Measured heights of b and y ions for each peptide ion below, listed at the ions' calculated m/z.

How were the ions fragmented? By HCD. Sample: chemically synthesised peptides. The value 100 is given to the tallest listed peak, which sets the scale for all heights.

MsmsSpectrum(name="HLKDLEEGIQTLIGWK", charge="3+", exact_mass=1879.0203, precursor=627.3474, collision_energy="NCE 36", mass=np.array([147.1128, 247.6397, 251.1503, 304.1818, 333.1921, 368.7030, 379.2452, 390.2136, 433.2243, 461.7351, 494.2722, 503.2976, 518.2771, 607.3562, 616.3817, 717.4294, 736.3988, 845.4880, 865.4414, 922.4629, 958.5720, 1015.5935, 1035.5470, 1144.6361]), y=np.array([42, 3, 53, 4, 30, 5, 3, 100, 13, 26, 19, 60, 4, 10, 31, 69, 20, 57, 14, 43, 10, 15, 18, 5]), assignment=["y(1)", "b(4)(2+)", "b(2)", "b(5)(2+)", "y(2)", "b(6)(2+)", "b(3)", "y(3)", "b(7)(2+)", "b(8)(2+)", "b(4)", "y(4)", "b(9)(2+)", "b(5)", "y(5)", "y(6)", "b(6)", "y(7)", "b(7)", "b(8)", "y(8)", "y(9)", "b(9)", "y(10)"])

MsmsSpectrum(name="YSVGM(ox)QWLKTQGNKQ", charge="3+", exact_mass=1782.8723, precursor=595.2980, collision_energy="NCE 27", mass=np.array([147.0764, 251.1026, 275.1714, 338.1747, 402.2221, 407.1925, 446.2358, 458.7642, 551.8038, 574.2944, 615.8331, 675.3420, 682.2865, 689.3508, 717.8616, 767.3958, 803.4370, 810.9117, 819.4089, 868.3658, 916.5211, 981.4499, 1102.6003, 1230.6589]), y=np.array([33, 58, 8, 1, 11, 3, 11, 5, 6, 9, 9, 11, 1, 10, 100, 99, 9, 80, 8, 1, 5, 1, 3, 1]), assignment=["y(1)", "b(2)", "y(2)", "y(6)(2+)", "y(7)(2+)", "b(4)", "y(4)", "y(8)(2+)", "y(9)(2+)", "y(5)", "y(10)(2+)", "y(6)", "b(6)", "y(11)(2+)", "y(12)(2+)", "y(13)(2+)", "y(7)", "y(14)(2+)", "b(14)(2+)", "b(7)", "y(8)", "b(8)", "y(9)", "y(10)"])

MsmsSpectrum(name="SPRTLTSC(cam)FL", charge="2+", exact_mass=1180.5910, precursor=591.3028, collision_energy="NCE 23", mass=np.array([132.1019, 279.1703, 341.1932, 439.2010, 442.2408, 452.2213, 525.7555, 547.7868, 555.3250, 627.2807, 656.3726, 743.4046, 841.4124, 903.4353, 997.5135, 1050.5037]), y=np.array([10, 50, 4, 10, 1, 26, 46, 2, 14, 5, 22, 20, 2, 100, 1, 29]), assignment=["y(1)", "y(2)", "b(3)", "y(3)", "b(4)", "b(8)(2+)", "b(9)(2+)", "y(9)(2+)", "b(5)", "y(5)", "b(6)", "b(7)", "y(7)", "b(8)", "y(8)", "b(9)"])

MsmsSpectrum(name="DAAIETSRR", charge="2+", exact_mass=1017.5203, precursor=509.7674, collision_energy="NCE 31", mass=np.array([175.1190, 187.0713, 258.1085, 260.1535, 324.6748, 331.2201, 371.1925, 381.2169, 416.7354, 418.2521, 452.2540, 500.2351, 519.2997, 648.3423, 761.4265, 832.4636, 844.4159]), y=np.array([22, 17, 26, 6, 2, 1, 6, 7, 15, 2, 100, 3, 7, 9, 4, 1, 9]), assignment=["y(1)", "b(2)", "b(3)", "y(4)(2+)", "y(5)(2+)", "y(2)", "b(4)", "y(6)(2+)", "y(7)(2+)", "y(3)", "y(8)(2+)", "b(5)", "y(4)", "y(5)", "y(6)", "y(7)", "b(8)"])

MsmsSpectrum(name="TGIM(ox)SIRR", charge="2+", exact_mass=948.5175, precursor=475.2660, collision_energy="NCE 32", mass=np.array([159.0764, 175.1190, 266.1717, 272.1605, 331.2201, 339.6894, 388.2102, 396.2314, 419.1959, 424.7422, 444.3041, 531.3362, 678.3716, 775.4131]), y=np.array([25, 100, 8, 28, 5, 9, 5, 12, 7, 17, 6, 20, 9, 17]), assignment=["b(2)", "y(1)", "y(4)(2+)", "b(3)", "y(2)", "y(5)(2+)", "b(7)(2+)", "y(6)(2+)", "b(4)", "y(7)(2+)", "y(3)", "y(4)", "y(5)", "b(7)"])

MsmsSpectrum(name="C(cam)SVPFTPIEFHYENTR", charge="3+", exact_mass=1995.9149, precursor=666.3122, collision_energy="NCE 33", mass=np.array([175.1190, 248.0699, 276.1666, 347.1384, 390.2096, 410.1908, 483.7250, 519.2521, 548.2463, 604.7884, 653.3148, 682.3155, 703.8386, 777.3728, 819.3744, 825.8992, 875.4334, 966.4428, 1095.4854, 1208.5695, 1305.6222, 1406.6699, 1553.7383]), y=np.array([6, 56, 3, 36, 9, 5, 6, 13, 9, 7, 100, 31, 52, 9, 29, 48, 4, 26, 23, 8, 62, 9, 3]), assignment=["y(1)", "b(2)", "y(2)", "b(3)", "y(3)", "y(6)(2+)", "y(7)(2+)", "y(4)", "y(8)(2+)", "y(9)(2+)", "y(10)(2+)", "y(5)", "y(11)(2+)", "y(12)(2+)", "y(6)", "y(13)(2+)", "y(14)(2+)", "y(7)", "y(8)", "y(9)", "y(10)", "y(11)", "y(12)"])